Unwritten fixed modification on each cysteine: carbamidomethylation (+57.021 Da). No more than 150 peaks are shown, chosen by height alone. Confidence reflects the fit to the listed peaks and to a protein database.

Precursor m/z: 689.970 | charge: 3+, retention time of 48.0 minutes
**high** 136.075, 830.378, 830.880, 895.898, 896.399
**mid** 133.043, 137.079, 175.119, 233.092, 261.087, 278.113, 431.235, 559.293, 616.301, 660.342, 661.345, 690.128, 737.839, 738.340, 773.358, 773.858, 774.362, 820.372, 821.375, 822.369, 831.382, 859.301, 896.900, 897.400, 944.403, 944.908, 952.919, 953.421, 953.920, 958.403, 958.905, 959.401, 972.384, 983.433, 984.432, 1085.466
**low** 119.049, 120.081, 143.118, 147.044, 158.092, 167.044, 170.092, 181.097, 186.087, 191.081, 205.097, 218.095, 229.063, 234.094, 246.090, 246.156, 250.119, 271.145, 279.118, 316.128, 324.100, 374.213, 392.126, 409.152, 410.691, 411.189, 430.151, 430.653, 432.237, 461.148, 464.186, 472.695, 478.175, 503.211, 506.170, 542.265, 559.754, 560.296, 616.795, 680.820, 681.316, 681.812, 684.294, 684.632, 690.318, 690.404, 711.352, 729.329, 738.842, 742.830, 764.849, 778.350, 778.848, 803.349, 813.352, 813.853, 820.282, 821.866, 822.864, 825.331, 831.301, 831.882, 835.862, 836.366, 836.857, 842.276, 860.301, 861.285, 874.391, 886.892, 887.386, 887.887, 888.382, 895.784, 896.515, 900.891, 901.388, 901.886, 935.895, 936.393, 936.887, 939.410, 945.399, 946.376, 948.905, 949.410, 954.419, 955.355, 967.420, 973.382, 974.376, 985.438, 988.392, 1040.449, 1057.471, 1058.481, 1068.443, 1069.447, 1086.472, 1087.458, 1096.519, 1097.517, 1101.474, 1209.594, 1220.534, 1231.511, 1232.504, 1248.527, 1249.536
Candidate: YNMNANEILYCTQGQAR, carrying a sodium ion in place of a proton (+21.982 Da) at an undetermined site (prob. 90%)
Matched peaks: 133.043 (C(cam) immonium); 136.075 (Y immonium); 137.079 (Y immonium M+1); 158.092 (y1-NH3); 175.119 (y1); 186.087 (internal-NA); 218.095 (internal-NM-CO); 246.090 (internal-NM); 246.156 (y2); 250.119 (a2); 261.087 (b2-NH3); 278.113 (b2); 279.118 (b2 M+1); 324.100 (internal-YC); 374.213 (y3); 392.126 (b3-NH3); 409.152 (b3); 410.691 (y7++); 411.189 (y7++ M+1); 431.235 (y4); 432.237 (y4 M+1); 506.170 (b4-NH3); 542.265 (y5-NH3); 559.293 (y5); 560.296 (y5 M+1); 660.342 (y6); 661.345 (y6 M+1); 680.820 (y11++); 681.316 (y11++ M+1); 681.812 (y11++ M+2); 684.294 (precursor-NH3+++); 684.632 (precursor-NH3+++ M+1); 729.329 (y12-NH3++); 737.839 (y12++); 738.340 (y12++ M+1); 738.842 (y12++ M+2); 764.849 (y13-NH3++); 773.358 (y13++); 773.858 (y13++ M+1); 774.362 (y13++ M+2); 803.349 (y7-NH3); 820.372 (y7); 821.375 (y7 M+1); 830.378 (y14++); 830.880 (y14++ M+1); 831.301 (a7); 831.382 (y14++ M+2); 831.882 (y14++ M+3); 842.276 (b7-NH3); 859.301 (b7); 860.301 (b7 M+1); 886.892 (y15-H2O++); 887.386 (y15-NH3++); 887.887 (y15-NH3++ M+1); 888.382 (y15-NH3++ M+2); 895.898 (y15++); 896.399 (y15++ M+1); 896.900 (y15++ M+2); 897.400 (y15++ M+3); 944.403 (y16-NH3++); 944.908 (y16-NH3++ M+1); 952.919 (y16++); 953.421 (y16++ M+1); 953.920 (y16++ M+2); 954.419 (y16++ M+3); 955.355 (b8-NH3); 972.384 (b8); 973.382 (b8 M+1); 983.433 (y8); 984.432 (y8 M+1); 985.438 (y8 M+2); 1057.471 (a9); 1058.481 (a9 M+1); 1068.443 (b9-NH3); 1069.447 (b9-NH3 M+1); 1085.466 (b9); 1086.472 (b9 M+1); 1096.519 (y9); 1097.517 (y9 M+1); 1209.594 (y10); 1220.534 (a10); 1231.511 (b10-NH3); 1248.527 (b10); 1249.536 (b10 M+1)

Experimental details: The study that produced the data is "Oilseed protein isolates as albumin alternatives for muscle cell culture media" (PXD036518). Experimental condition: organism: Brassica napus; material: rapeseed protein isolate; extract: alkaline extraction, acid precipitation, soluble at pH 7.2, ultrafiltration 3 kDa. Digestion enzyme: trypsin. MS instrument: Orbitrap Exploris 480 | fragmentation: HCD.